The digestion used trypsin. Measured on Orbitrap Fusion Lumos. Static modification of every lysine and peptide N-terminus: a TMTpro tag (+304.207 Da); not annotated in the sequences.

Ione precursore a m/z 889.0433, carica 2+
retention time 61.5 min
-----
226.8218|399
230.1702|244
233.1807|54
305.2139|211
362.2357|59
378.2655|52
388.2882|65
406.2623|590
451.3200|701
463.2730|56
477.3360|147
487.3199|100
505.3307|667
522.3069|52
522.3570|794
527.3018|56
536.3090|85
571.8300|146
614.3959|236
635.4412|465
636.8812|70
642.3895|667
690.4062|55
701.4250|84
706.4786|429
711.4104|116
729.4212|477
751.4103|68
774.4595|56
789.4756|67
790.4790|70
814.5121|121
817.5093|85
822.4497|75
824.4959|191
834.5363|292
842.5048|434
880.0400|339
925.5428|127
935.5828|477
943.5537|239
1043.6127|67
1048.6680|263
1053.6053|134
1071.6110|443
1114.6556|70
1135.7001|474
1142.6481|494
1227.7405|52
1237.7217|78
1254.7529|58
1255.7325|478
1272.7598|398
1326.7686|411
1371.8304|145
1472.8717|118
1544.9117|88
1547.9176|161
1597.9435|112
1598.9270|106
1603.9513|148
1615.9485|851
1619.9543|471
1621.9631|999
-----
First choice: TVHSLTQALAK, secure, 99%
Modified residues: only the fixed ones
Molecular formula: C67[13C]14H139N17[15N]4O22
Mass error: -1.9 ppm
Explained intensity: 74%
Bonds covered: 10 of 10
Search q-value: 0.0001
Observed mass: 1776.072 Da
Annotated peaks: intact tag = 305.21 | a1 = 378.27 | b1 = 406.26 | y1 = 451.32 | b6-H2O²⁺ = 463.27 | a2 = 477.34 | b2-H2O = 487.32 | b2 = 505.33 | y2 = 522.36 | b7-H2O²⁺ = 527.30 | b7²⁺ = 536.31 | b8²⁺ = 571.83 | a3 = 614.40 | y3 = 635.44 | y9²⁺ = 636.88 | b3 = 642.39 | a4 = 701.43 | y4 = 706.48 | b4-H2O = 711.41 | b4 = 729.42 | a5 = 814.51 | y5-NH3 = 817.51 | b5-H2O = 824.50 | y5 = 834.54 | b5 = 842.50 | parent-H2O²⁺ = 880.04 | b6-H2O = 925.54 | y6 = 935.58 | b6 = 943.55 | a7 = 1043.61 | y7 = 1048.67 | b7-H2O = 1053.61 | b7 = 1071.61 | a8 = 1114.66 | y8 = 1135.70 | b8 = 1142.65 | a9 = 1227.74 | b9-H2O = 1237.72 | y9-H2O = 1254.75 | b9 = 1255.73 | y9 = 1272.76 | b10 = 1326.77 | y10 = 1371.83